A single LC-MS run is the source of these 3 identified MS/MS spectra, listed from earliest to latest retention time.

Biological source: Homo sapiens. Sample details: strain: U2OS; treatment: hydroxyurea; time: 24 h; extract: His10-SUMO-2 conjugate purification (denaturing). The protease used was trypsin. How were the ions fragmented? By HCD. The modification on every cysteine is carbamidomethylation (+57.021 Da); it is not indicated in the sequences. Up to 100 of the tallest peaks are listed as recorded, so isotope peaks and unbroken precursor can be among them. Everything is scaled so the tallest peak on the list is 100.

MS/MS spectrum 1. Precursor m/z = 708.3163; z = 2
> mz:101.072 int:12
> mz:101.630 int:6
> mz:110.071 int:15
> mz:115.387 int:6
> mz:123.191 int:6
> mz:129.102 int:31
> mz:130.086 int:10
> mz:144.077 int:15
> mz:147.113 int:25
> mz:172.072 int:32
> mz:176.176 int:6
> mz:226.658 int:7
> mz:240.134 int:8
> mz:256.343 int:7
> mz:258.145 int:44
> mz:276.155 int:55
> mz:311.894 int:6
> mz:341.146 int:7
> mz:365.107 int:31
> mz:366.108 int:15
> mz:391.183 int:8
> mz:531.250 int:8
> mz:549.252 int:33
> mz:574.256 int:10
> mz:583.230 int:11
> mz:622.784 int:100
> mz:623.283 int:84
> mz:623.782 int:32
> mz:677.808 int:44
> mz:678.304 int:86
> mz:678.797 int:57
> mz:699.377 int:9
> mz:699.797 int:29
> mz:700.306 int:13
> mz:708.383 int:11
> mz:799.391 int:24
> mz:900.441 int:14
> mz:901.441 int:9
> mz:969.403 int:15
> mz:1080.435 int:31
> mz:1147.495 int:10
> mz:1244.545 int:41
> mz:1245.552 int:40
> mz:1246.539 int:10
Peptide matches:
1. [Carbamyl]-QPSCTHISADEK	99%
Calculated monoisotopic mass: 1414.6147 Da; From protein: MAX gene-associated protein (MGA, Q8IWI9); Organism: Homo sapiens
Peak annotations:
- y11++, 622.784
- y11++ isotope, 623.283
- y2, 276.155
- y2-H2O, 258.145
- y5, 549.252
- b1, 172.072
- y11++ 2nd isotope, 623.782
- y1-H2O, 129.102
- parent-NH3++, 699.797
- y1, 147.113
- y7, 799.391
- a1, 144.077
- imm H, 110.071
- y8, 900.441
- imm Q, 101.072
- internal PSCTH, 583.230
- y10, 1147.495
- y1-NH3, 130.086
- y10++, 574.256
- y8 isotope, 901.441
- y3, 391.183

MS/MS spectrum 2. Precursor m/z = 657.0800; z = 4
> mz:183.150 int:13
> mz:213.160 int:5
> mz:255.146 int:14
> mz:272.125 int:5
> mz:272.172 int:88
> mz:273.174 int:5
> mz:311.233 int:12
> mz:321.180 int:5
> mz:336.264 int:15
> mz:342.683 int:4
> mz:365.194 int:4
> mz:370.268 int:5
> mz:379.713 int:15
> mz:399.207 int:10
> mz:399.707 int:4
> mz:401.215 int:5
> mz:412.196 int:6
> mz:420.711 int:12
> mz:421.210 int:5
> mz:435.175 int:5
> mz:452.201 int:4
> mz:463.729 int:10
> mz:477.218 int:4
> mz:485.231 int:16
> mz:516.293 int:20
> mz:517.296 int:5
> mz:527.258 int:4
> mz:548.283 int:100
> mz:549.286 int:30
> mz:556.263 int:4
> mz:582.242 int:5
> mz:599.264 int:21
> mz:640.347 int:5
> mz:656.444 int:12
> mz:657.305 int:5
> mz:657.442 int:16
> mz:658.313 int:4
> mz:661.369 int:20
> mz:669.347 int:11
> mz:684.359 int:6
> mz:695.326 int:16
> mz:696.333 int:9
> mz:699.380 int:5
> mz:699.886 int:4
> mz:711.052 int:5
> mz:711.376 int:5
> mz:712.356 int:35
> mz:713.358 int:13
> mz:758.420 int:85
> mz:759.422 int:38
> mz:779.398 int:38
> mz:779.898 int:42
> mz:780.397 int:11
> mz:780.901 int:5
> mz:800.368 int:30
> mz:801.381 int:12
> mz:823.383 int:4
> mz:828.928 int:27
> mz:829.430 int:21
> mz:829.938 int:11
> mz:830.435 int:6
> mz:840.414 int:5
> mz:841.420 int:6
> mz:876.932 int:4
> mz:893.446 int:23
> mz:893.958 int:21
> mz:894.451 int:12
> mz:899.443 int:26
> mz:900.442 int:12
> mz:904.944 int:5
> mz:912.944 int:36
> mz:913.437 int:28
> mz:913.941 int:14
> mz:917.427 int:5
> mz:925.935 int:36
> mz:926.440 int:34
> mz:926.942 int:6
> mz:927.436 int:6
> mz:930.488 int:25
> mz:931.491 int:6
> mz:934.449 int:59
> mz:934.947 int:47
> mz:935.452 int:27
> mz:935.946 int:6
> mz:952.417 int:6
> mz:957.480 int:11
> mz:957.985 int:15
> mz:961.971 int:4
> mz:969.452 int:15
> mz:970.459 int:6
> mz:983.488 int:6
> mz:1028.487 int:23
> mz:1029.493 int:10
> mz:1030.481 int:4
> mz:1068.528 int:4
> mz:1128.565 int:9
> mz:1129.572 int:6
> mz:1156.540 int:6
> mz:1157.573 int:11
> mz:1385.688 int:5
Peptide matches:
1. [Carbamyl]-HRDFLQEVCLRPSADPIFEPR	99%
Calculated monoisotopic mass: 2624.2918 Da; From protein: Bromodomain adjacent to zinc finger domain protein 2A (BAZ2A, Q9UIF9); Organism: Homo sapiens
Peak annotations:
- y4, 548.283
- y2, 272.172
- y6, 758.420
- b15++, 934.449
- b15++ isotope, 934.947
- y13++ isotope, 779.898
- y13++, 779.398
- y6 isotope, 759.422
- b15-NH3++, 925.935
- b5, 712.356
- b15-NH3++ isotope, 926.440
- y4 isotope, 549.286
- b15++ 2nd isotope, 935.452
- y14++, 828.928
- y15++, 893.446
- b4, 599.264
- y14++ isotope, 829.430
- y5, 661.369
- b5-NH3, 695.326
- b7++, 485.231
- b7, 969.452
- y6++, 379.713
- y16++ isotope, 957.985
- y2-NH3, 255.146
- b5 isotope, 713.358
- b6++, 420.711
- y14++ 2nd isotope, 829.938
- y13++ 2nd isotope, 780.397
- y16++, 957.480
- b5-NH3 isotope, 696.333
- y10, 1128.565
- b7-NH3, 952.417
- b15-NH3++ 2nd isotope, 926.942
- b15-NH3++ 3rd isotope, 927.436
- y10 isotope, 1129.572
- b13++, 841.420
- y14++ 3rd isotope, 830.435
- b15++ 3rd isotope, 935.946
- a5, 684.359
- b6-NH3++, 412.196
- b7 isotope, 970.459
- b4-NH3, 582.242
- y3, 401.215
- b6++ isotope, 421.210
- b3-NH3, 435.175
- y2 isotope, 273.174
- y12++, 699.380
- y13++ 3rd isotope, 780.901
- b6, 840.414
- b14++, 876.932
- y12++ isotope, 699.886
- b3, 452.201
- b8, 1068.528
- b6-NH3, 823.383

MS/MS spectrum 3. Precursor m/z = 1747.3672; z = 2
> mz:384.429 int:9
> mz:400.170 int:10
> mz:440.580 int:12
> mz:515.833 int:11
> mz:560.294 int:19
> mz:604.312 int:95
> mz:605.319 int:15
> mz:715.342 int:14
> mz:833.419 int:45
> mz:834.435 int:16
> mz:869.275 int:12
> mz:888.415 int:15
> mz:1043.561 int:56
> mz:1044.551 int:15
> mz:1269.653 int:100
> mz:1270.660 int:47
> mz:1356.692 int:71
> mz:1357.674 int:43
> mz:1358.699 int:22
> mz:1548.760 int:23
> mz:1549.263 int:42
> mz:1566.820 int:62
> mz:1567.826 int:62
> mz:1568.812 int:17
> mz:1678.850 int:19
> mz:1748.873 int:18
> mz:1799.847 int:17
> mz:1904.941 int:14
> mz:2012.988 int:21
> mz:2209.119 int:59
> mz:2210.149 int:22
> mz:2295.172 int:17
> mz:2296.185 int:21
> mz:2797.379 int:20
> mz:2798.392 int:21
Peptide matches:
1. AMPVPTTPEFQSPVTTDQPISPEPITQPSCIK	90%
Calculated monoisotopic mass: 3492.7157 Da; From protein: Mediator of DNA damage checkpoint protein 1 (MDC1, Q14676); Organism: Homo sapiens
Peak annotations:
- y11, 1269.653
- y5, 604.312
- y12, 1356.692
- y14, 1566.820
- y14 isotope, 1567.826
- y9, 1043.561
- y11 isotope, 1270.660
- y7, 833.419
- y21 isotope, 2296.185
- b17, 1799.847
- y21, 2295.172
- y5 isotope, 605.319
- y6-NH3, 715.342